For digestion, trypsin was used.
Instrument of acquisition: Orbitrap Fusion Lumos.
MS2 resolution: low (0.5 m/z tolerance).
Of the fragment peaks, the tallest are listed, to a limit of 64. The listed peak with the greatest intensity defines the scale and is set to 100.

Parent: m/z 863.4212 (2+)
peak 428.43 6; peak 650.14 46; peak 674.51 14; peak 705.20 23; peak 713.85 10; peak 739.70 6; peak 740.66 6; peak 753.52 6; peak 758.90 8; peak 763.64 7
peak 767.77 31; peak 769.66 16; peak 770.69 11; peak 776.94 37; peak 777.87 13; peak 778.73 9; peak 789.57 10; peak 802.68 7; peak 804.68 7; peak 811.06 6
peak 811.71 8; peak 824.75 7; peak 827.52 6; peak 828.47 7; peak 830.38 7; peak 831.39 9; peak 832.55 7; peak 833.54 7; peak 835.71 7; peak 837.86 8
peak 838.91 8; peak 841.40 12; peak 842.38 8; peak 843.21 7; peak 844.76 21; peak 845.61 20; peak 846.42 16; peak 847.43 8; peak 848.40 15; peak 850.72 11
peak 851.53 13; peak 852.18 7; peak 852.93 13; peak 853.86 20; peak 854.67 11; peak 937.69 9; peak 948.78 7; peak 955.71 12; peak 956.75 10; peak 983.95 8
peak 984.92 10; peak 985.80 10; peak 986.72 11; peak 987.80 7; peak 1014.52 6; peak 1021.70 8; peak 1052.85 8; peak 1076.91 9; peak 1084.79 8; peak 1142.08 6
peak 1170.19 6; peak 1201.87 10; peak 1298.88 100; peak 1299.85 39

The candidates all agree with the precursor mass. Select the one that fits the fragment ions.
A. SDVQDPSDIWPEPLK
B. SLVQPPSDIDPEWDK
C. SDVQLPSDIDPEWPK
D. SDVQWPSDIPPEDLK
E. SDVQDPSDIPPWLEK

Answer B: SLVQPPSDIDPEWDK. Matched b and y ions by option: 3 for A, 11 for B, 2 for C, 1 for D and 3 for E.

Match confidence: 0.99
Fragment ions:
428.43 → b4
650.14 → y11 2+
674.51 → y5
713.85 → y12 2+
789.57 → y6
937.69 → b9
1298.88 → y11
1299.85 → y11 13C